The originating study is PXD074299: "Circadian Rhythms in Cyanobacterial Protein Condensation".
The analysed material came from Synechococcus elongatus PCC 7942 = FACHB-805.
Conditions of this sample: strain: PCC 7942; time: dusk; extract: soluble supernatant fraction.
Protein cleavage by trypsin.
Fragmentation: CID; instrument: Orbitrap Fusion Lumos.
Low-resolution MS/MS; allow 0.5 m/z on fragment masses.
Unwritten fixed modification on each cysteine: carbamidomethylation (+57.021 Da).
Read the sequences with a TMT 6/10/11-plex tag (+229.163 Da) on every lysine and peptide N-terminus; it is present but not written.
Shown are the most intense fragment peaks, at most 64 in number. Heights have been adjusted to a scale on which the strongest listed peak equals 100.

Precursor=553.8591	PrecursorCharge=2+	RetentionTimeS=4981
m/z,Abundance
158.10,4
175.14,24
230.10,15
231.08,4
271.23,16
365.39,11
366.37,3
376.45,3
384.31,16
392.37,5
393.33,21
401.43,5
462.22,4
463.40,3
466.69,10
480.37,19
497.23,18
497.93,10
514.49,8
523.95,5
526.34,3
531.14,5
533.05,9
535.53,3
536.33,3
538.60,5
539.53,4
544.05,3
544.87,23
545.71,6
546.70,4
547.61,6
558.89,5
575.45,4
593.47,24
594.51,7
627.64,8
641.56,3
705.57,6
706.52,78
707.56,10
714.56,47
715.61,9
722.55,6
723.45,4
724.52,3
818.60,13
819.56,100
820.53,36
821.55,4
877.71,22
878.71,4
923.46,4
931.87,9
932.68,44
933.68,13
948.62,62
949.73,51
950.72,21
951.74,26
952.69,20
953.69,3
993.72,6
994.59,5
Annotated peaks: 175.14 = y1 +R, 401.43 = y3 +LL, 514.49 = y4 +L, 627.64 = y5 +L, 714.56 = y6 +S, 393.33 = b1 +Y, 480.37 = b2 +S, 593.47 = b3 +L, 706.52 = b4 +L, 819.56 = b5 +L, 932.68 = b6 +L, 158.10 = y1-17, 271.23 = y2-17, 384.31 = y3-17, 575.45 = b3-18, 365.39 = a1, 544.87 = parent-18^2+, 594.51 = b3 isotope, 707.56 = b4 isotope, 715.61 = y6 isotope, 820.53 = b5 isotope, 933.68 = b6 isotope
Call: YSLLLLR
Posterior probability: 99%
Calculated monoisotopic mass: 1105.7062 Da | Precursor mass error: -2.3 ppm | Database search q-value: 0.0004 | Species: Synechococcus elongatus | Observed mass: 1105.704 Da